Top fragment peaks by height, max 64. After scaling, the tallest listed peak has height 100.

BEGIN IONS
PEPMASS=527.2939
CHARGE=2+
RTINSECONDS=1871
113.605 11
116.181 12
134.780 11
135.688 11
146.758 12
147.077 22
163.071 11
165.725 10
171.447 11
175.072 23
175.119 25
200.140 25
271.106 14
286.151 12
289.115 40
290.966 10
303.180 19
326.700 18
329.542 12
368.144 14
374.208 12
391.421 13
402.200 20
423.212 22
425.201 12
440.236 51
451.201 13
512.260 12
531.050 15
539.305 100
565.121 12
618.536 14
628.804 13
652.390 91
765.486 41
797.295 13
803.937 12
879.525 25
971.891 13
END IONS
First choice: SSNLIVHQR
Assignment confidence: 0.80
Other possibilities: SSNLLVHQR - 0.15
Ion assignments, assuming the first: 147.08 a2, 175.07 b2, 175.12 y1, 271.11 b3-H2O, 286.15 y2-NH3, 289.12 b3, 303.18 y2, 326.70 y5(2+), 374.21 a4, 402.20 b4, 423.21 y3-NH3, 440.24 y3, 539.31 y4, 652.39 y5, 765.49 y6, 879.53 y7

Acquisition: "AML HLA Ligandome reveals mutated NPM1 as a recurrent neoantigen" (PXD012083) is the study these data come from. The biological material was derived from Homo sapiens. Recorded for this sample: material: peripheral blood mononuclear cells; clinical group: acute myeloid leukemia; extract: HLA-bound peptides (immunoprecipitation). The workflow contained no protease digestion step. MS2 fragmentation method: HCD.